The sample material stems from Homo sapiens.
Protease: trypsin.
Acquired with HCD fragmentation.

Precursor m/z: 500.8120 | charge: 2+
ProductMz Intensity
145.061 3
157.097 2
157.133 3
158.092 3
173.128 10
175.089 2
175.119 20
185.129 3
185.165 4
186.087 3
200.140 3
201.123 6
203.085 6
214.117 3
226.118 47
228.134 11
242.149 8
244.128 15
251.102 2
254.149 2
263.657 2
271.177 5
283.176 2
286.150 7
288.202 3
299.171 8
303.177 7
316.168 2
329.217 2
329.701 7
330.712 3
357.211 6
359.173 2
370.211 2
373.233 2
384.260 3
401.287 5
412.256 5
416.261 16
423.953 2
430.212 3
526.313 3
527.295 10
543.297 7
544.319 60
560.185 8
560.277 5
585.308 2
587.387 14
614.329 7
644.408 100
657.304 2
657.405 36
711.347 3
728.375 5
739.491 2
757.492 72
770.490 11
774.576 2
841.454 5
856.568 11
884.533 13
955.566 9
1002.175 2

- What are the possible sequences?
  (carb)-TVIGSVLLR (very strong)

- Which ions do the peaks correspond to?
  145.061 (b1+), 158.092 (y1-NH3+), 175.119 (y1+), 226.118 (b2-H2O+), 244.128 (b2+), 271.177 (y2-NH3+), 288.202 (y2+), 329.217 (a3+), 357.211 (b3+), 384.260 (y3-NH3+), 401.287 (y3+), 587.387 (y5+), 644.408 (y6+), 757.492 (y7+), 856.568 (y8+)

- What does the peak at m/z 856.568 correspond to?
  The ion observed at m/z 856.568 is y8+. It represents the last 8 residues (VIGSVLLR), charge 1+.

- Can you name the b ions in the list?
  b1, b2 and b3.